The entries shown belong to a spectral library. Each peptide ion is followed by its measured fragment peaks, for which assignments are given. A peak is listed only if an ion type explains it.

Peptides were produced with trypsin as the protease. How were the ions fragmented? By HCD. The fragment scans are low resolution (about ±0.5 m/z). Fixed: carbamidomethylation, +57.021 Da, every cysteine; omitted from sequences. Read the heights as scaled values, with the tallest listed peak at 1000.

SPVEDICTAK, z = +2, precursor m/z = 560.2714
```
1. 129.09; I=376 = y1-H2O+
2. 147.07; I=233 = y1+
3. 157.06; I=730 = a2+
4. 167.02; I=102 = b2-H2O+
5. 185.06; I=505 = b2+
6. 218.04; I=232 = y2+
7. 266.07; I=74 = b3-H2O+
8. 284.01; I=156 = b3+
9. 319.17; I=271 = y3+
10. 462.05; I=75 = y4-NH3+
11. 479.17; I=550 = y4+
12. 516.72; I=161 = y9++
13. 528.12; I=134 = b5+
14. 592.22; I=360 = y5+
15. 707.29; I=448 = y6+
16. 708.28; I=87 = y6+ iso1
17. 818.36; I=184 = y7-H2O+
18. 836.32; I=1000 = y7+
19. 935.35; I=695 = y8+
```
Reliability: high, 99%